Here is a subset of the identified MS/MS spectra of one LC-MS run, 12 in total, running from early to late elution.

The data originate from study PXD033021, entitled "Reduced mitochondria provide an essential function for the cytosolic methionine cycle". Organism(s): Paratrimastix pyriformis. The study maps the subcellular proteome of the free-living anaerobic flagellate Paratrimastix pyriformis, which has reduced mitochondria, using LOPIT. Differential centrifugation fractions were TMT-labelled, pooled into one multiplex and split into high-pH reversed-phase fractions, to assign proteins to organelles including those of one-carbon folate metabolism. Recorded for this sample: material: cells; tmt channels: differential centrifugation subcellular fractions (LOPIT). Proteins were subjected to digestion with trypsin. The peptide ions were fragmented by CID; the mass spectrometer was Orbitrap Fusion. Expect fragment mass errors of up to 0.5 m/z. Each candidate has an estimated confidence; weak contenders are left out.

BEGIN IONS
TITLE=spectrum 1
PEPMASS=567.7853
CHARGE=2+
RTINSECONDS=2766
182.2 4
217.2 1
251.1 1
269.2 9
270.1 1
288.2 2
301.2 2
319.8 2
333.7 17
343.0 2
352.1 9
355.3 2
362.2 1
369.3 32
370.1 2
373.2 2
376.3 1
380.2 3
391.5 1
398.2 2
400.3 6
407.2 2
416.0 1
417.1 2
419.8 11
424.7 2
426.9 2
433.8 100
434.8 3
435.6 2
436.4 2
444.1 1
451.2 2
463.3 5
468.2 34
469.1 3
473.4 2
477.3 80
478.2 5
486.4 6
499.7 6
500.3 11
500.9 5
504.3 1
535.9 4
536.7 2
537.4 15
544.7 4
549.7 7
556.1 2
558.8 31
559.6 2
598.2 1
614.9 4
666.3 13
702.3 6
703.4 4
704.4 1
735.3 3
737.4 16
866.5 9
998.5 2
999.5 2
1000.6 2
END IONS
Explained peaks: 433.8: b6++, 477.3: b7++, 369.3: b5++, 558.8: p-H2O++, 333.7: b4++, 737.4: b5+, 537.4: b3+, 666.3: b4+, 269.2: y2+, 866.5: b6+, 400.3: b2+, 182.2: y1+, 380.2: y3-H2O+, 735.3: y6+
Proposed peptide: [TMT6plex]-AVHEAESY
Conf.: confident, 99%
Mass error: +0.4 ppm; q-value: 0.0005; Measured neutral mass: 1133.556 Da

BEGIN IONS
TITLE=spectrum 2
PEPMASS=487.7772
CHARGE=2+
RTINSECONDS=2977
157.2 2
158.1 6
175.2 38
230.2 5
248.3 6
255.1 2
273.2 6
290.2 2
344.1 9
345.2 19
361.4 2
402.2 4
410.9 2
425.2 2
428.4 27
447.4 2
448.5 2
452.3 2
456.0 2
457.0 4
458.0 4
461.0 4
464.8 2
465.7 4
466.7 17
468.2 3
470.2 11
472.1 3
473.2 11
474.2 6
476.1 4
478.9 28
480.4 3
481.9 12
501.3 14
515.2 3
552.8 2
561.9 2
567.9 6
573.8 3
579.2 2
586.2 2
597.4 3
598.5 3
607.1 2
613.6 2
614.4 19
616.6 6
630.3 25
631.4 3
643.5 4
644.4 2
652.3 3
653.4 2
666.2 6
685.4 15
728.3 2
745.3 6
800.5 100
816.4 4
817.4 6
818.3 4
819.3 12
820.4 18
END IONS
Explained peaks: 800.5: b6+, 175.2: y1+, 478.9: p-H2O++, 630.3: y6+, 614.4: b4+, 345.2: b1+, 685.4: b5+, 501.3: b3+, 473.2: a3+, 344.1: y3-NH3+, 158.1: y1-NH3+, 273.2: y2-NH3+, 402.2: b2+, 631.4: y6+ isotope, 361.4: y3+, 157.2: y1-H2O+, 290.2: y2+
Proposed peptide: [TMT6plex]-DGVIAN[Deamidated]R
Conf.: confident, 99%
Mass error: +0.3 ppm; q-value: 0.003; From protein: 60S ribosomal protein L9 (PAPYR_7380, A0ABQ8UD58); Measured neutral mass: 973.540 Da

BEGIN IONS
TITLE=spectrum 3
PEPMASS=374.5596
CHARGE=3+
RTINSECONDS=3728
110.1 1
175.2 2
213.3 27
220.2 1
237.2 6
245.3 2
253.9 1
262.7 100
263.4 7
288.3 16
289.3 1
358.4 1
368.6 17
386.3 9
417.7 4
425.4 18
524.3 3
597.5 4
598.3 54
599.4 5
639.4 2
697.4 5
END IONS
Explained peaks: 262.7: y4++, 598.3: b4+, 213.3: y3++, 425.4: y3+, 288.3: y2+, 386.3: b2+, 599.4: b4+ isotope, 697.4: b5+, 417.7: b6++, 524.3: y4+, 175.2: y1+, 639.4: y5+, 110.1: imm H
Proposed peptide: [TMT6plex]-GVPN[Deamidated]VHLR
Conf.: confident, 99%
Mass error: +1.2 ppm; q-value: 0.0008; From protein: 60S ribosomal protein L13 (PAPYR_9281, A0ABQ8UEC2); Measured neutral mass: 1120.657 Da

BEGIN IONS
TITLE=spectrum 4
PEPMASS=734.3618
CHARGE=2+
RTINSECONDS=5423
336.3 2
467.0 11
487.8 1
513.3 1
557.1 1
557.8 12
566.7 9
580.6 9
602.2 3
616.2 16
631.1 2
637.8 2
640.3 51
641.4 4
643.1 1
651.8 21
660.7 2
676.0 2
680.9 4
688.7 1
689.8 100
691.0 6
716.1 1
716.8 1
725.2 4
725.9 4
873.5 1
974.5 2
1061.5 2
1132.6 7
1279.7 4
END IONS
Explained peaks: 1132.6: b9+, 1279.7: b10+, 1061.5: b8+, 974.5: b7+, 336.3: y3+, 873.5: b6+
Proposed peptide: [TMT6plex]-AAEEENTSAFVA
Conf.: probable, 90%
Mass error: -0.1 ppm; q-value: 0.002; From protein: RNA binding protein (PAPYR_1901, A0ABQ8UYD9); Measured neutral mass: 1466.709 Da

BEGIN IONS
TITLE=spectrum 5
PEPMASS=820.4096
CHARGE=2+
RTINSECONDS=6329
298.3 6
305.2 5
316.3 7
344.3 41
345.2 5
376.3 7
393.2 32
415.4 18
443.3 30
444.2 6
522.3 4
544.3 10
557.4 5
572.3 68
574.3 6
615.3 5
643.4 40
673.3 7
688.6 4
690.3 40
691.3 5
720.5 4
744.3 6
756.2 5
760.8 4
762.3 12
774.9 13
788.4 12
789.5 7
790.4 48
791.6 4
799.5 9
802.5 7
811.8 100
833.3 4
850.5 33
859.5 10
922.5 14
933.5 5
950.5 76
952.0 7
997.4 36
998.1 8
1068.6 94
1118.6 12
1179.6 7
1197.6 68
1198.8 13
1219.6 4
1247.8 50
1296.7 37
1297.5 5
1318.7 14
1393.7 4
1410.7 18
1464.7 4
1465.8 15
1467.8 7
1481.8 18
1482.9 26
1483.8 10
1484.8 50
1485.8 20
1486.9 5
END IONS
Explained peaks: 811.8: p-H2O++, 1068.6: y9+, 950.5: b6+, 1197.6: y10+, 572.3: b3+, 1247.8: b9+, 790.4: b5+, 344.3: b1+, 690.3: y6+, 643.4: b4+, 1296.7: y11+, 997.4: y8+, 850.5: y7+, 393.2: y3+, 443.3: b2+, 415.4: a2+, 1465.8: b11+, 922.5: a6+, 1318.7: b10+, 1198.8: y10+ isotope, 1118.6: b8+, 544.3: a3+, 316.3: a1+, 673.3: y6-NH3+, 1179.6: y10-H2O+, 376.3: y3-NH3+, 444.2: b2+ isotope, 691.3: y6+ isotope, 933.5: b6-NH3+, 615.3: a4+, 305.2: y2-NH3+, 833.3: y7-NH3+, 791.6: b5+ isotope, 522.3: y4+, 1219.6: a9+
Proposed peptide: [TMT6plex]-NVEAFC[Carbamidomethyl]PAEAFR
Conf.: confident, 99%
Mass error: +1.2 ppm; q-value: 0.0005; From protein: Lactate dehydrogenase (PAPYR_7734, A0ABQ8UGB2); Measured neutral mass: 1638.805 Da

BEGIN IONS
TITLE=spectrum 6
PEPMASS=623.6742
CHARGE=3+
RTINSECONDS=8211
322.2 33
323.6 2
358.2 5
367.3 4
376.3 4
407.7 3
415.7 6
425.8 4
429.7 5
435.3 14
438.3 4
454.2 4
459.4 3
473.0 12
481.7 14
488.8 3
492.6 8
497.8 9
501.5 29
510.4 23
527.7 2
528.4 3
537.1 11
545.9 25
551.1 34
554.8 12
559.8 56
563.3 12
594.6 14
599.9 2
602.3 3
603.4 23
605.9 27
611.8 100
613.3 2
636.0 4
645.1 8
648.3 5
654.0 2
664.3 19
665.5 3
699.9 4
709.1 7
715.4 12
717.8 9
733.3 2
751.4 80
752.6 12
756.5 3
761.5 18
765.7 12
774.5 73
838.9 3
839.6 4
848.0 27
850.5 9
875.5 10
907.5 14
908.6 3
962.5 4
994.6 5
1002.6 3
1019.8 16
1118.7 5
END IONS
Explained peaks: 611.8: y11++, 751.4: y6+, 774.5: b12++, 559.8: b8++, 551.1: b8-H2O++, 322.2: y2+, 501.5: b7-H2O++, 848.0: b13++, 545.9: y10-H2O++, 603.4: b9++, 510.4: b7++, 664.3: y5+, 761.5: b4+, 907.5: y8+, 435.3: y3+, 481.7: b6++, 594.6: b9-H2O++, 554.8: y10++, 752.6: y6+ isotope, 765.7: b12-H2O++, 563.3: y4+, 875.5: b5+, 717.8: b11++, 850.5: y7+, 497.8: y9++, 645.1: b10-H2O++, 648.3: b3+, 1118.7: b8+, 994.6: y9+, 425.8: y7++, 376.3: y6++, 962.5: b6+, 908.6: y8+ isotope, 665.5: y5+ isotope, 1002.6: b7-NH3+, 654.0: b10++
Proposed peptide: [TMT6plex]-LW[Trp->Kynurenin]DINSGVSTQLFR
Conf.: probable, 85%
Mass error: +0.7 ppm; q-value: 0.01; From protein: Guanine nucleotide-binding protein (PAPYR_234, A0ABQ8UVT2); Measured neutral mass: 1868.001 Da

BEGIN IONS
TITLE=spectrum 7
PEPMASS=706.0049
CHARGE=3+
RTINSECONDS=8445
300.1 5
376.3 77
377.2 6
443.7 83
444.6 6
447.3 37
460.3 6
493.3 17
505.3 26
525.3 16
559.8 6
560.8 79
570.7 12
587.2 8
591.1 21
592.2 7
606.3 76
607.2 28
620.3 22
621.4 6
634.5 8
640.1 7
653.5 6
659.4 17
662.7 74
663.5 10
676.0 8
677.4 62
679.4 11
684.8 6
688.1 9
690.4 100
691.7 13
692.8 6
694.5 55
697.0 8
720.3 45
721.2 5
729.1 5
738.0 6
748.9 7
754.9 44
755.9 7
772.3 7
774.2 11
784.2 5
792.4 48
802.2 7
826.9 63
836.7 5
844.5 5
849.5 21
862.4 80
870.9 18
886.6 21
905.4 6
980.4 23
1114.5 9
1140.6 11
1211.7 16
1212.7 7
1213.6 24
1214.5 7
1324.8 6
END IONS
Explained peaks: 376.3: y1+, 606.3: b8++, 662.7: b9++, 677.4: y4+, 792.4: y5+, 720.3: b10++, 505.3: y2+, 980.4: b6+, 620.3: y3+, 849.5: b5+, 659.4: y4-H2O+, 1211.7: b8+, 570.7: b7++, 1140.6: b7+, 634.5: y9++, 587.2: b3+, 748.9: b11++, 1212.7: b8+ isotope, 559.8: y8-H2O++, 377.2: y1+ isotope, 905.4: y6+, 621.4: y3+ isotope
Proposed peptide: [TMT6plex]-ELDDFMC[Carbamidomethyl]ALDGDEK[TMT6plex]
Conf.: confident, 99%
Mass error: +1.1 ppm; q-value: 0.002; From protein: phosphopyruvate hydratase (PAPYR_1396, A0SNX4); Measured neutral mass: 2114.993 Da

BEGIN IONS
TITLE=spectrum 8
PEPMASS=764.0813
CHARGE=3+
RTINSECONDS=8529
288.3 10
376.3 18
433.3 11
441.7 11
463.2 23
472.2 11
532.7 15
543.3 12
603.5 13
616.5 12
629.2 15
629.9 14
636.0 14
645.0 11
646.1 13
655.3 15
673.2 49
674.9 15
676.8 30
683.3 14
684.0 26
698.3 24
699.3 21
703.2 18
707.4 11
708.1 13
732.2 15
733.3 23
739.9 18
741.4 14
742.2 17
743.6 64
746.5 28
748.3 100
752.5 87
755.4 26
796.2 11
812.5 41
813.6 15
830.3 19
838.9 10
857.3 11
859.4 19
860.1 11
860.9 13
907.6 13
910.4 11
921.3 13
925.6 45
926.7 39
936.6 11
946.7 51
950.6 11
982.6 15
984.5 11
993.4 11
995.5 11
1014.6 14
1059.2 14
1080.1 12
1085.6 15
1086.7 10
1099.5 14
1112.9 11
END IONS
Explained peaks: 946.7: y9+, 673.2: b11++, 925.6: b7+, 812.5: b6+, 859.4: y8+, 703.2: y6+, 739.9: y14++, 813.6: b6+ isotope, 1085.6: b8+, 683.3: y13++, 603.5: y12++, 907.6: b7-H2O+, 616.5: y5+, 543.3: a3+ or b8++, 472.2: b2+, 1086.7: b8+ isotope, 288.3: y2+
Proposed peptide: [TMT6plex]-IEVGALLC[Carbamidomethyl]N[Deamidated]GSSVGSNTLLR
Conf.: probable, 95%
Mass error: +0.8 ppm; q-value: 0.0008; From protein: glucose-1-phosphate adenylyltransferase (PAPYR_8959, A0ABQ8U9J9); Measured neutral mass: 2289.222 Da

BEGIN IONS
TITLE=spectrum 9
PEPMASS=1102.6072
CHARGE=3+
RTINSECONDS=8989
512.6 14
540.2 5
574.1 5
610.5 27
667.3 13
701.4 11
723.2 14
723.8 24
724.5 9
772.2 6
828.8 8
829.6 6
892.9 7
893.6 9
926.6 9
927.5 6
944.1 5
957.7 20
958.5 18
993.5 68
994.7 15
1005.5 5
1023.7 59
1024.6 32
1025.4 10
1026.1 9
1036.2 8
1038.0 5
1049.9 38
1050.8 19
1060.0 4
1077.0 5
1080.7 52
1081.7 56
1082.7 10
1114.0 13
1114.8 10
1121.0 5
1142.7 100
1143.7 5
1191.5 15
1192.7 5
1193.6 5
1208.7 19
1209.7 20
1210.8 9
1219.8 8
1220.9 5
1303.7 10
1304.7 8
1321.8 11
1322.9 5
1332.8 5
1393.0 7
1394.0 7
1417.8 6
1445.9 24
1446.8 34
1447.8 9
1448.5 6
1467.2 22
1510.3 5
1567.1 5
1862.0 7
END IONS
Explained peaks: 993.5: b16++, 1023.7: y11+, 1080.7: y12+, 1049.9: b17++, 1024.6: y11+ isotope, 610.5: b9++, 1445.9: b11+, 723.8: b11++, 957.7: b7+ or b15++, 1208.7: y13+, 512.6: y11++, 667.3: b10++, 1114.0: b18++, 1321.8: y14+, 701.4: y7+, 926.6: y10+, 828.8: b13++, 1219.8: b9+, 1394.0: y15+ isotope, 1393.0: y15+, 772.2: b12++, 1417.8: a11+, 927.5: y10+ isotope, 1220.9: b9+ isotope, 1332.8: b10+
Proposed peptide: [TMT6plex]-STRPNATFDLLPIEEAIQGPPGAGGLVSLR
Conf.: confident, 99%
Mass error: +0.5 ppm; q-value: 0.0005; From protein: Aladin (PAPYR_3242, A0ABQ8UN41); Measured neutral mass: 3304.800 Da

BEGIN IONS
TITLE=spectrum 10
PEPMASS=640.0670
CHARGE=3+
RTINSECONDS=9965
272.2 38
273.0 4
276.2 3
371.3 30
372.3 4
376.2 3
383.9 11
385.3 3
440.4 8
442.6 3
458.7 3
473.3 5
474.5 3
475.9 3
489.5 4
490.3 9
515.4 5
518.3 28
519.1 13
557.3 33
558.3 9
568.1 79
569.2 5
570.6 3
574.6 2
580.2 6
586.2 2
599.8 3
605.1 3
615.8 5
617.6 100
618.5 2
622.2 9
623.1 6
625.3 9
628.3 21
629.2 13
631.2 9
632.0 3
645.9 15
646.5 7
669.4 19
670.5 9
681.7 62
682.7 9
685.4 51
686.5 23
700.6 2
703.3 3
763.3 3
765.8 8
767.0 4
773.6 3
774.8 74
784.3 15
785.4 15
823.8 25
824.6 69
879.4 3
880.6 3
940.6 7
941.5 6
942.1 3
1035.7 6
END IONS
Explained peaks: 617.6: b11++, 568.1: b10++, 774.8: b14++, 681.7: b13++, 685.4: y6+, 272.2: y2+, 557.3: y4+, 371.3: y3+, 518.3: b9++, 686.5: y6+ isotope, 628.3: y5+, 669.4: b5+, 645.9: b12++, 784.3: y7+, 383.9: b6++ or y7-H2O++, 625.3: y12++, 670.5: b5+ isotope, 558.3: y4+ isotope, 490.3: b8++, 940.6: y9+, 1035.7: b9+, 372.3: y3+ isotope, 703.3: y14++
Proposed peptide: [TMT6plex]-LVAGVPLVGVVGAWVPR
Conf.: confident, 99%
Mass error: +1.3 ppm; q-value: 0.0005; From protein: N-alpha-acetyltransferase 25 (PAPYR_5013, A0ABQ8UIZ6); Measured neutral mass: 1917.179 Da

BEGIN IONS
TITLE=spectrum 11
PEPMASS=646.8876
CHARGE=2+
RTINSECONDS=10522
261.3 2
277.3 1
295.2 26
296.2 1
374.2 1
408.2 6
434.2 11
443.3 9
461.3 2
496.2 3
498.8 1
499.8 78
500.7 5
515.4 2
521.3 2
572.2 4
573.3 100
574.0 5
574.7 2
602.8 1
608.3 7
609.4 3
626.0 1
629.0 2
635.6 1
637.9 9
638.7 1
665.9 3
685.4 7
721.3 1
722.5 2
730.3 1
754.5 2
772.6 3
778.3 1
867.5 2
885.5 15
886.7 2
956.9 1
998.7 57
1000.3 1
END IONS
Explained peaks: 998.7: b8+, 295.2: y2+, 885.5: b7+, 637.9: p-H2O++, 608.3: y5+, 685.4: b5+, 408.2: y3+, 572.2: b4+, 772.6: b6+, 609.4: y5+ isotope, 515.4: b3+, 754.5: b6-H2O+
Proposed peptide: [TMT6plex]-ATIGLSLLFE
Conf.: confident, 99%
Mass error: +1.2 ppm; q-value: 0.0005; From protein: Uncharacterized protein (PAPYR_2234, A0ABQ8URQ0); Measured neutral mass: 1291.761 Da

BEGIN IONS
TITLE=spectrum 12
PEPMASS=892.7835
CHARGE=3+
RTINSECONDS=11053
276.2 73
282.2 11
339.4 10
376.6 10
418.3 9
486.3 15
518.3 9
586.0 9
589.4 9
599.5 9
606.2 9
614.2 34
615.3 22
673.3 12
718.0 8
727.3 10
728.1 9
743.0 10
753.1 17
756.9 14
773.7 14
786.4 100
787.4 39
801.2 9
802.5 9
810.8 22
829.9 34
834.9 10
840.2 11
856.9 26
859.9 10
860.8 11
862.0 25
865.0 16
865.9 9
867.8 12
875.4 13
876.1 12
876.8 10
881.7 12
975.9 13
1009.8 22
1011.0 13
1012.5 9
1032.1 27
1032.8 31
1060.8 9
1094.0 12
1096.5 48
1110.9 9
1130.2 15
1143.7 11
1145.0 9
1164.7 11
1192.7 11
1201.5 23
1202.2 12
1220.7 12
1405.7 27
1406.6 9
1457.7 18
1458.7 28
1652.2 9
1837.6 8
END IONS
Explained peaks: 786.4: b4+, 276.2: y2+, 1096.5: b18++, 787.4: b4+ isotope, 614.2: y5+, 1032.1: b17++, 1201.5: b20++, 1457.7: b11+, 486.3: y4+, 975.9: b16++, 673.3: b3+, 727.3: y6+, 834.9: b13++, 1145.0: b19++
Proposed peptide: [TMT6plex]-WWALPGGDEESPNPALLQPLPC[Carbamidomethyl]
Conf.: probable, 90%
Mass error: +1.1 ppm; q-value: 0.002; From protein: Cilia- and flagella-associated protein 44 (PAPYR_294, A0ABQ8UVC0); Measured neutral mass: 2675.329 Da